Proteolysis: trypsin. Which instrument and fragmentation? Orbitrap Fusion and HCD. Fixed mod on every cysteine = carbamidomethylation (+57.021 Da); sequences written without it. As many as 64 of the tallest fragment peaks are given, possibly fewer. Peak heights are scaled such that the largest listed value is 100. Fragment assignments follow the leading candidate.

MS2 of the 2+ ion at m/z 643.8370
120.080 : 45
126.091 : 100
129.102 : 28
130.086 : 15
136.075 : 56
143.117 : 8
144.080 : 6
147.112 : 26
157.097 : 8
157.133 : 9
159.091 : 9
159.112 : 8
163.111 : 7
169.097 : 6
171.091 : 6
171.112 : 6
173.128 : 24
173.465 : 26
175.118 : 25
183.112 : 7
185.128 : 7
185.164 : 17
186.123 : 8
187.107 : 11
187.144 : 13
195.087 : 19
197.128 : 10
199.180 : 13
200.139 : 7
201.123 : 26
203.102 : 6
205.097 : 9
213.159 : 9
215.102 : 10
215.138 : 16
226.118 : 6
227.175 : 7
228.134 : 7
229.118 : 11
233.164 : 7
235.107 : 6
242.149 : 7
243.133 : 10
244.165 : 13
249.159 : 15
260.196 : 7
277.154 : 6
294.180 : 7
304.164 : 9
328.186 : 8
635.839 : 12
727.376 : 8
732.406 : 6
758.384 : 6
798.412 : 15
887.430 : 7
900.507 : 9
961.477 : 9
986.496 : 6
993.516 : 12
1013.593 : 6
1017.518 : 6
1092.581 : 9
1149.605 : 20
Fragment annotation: 175.118: y1 +R; 304.164: y2 +E; 732.406: y6; 993.516: y8 +NF; 1092.581: y9 +V; 1149.605: y10 +G; 195.087: b2 +HG; 120.080: immonium F
Best hit: HGVNFMALLER [confident]
Precursor error: -0.5 ppm; Matched intensity: 17%; Bonds covered: 6 of 10; Order not fixed by the main ion series: N4-F5, M6-L9
Further peaks fit a co-eluting peptide: VDLYAAYQAFK/2 at m/z 644.83, with 147.112: y1; 215.102: b2; 294.180: y2; 328.186: b3; 727.376: y6; 798.412: y7; 961.477: y8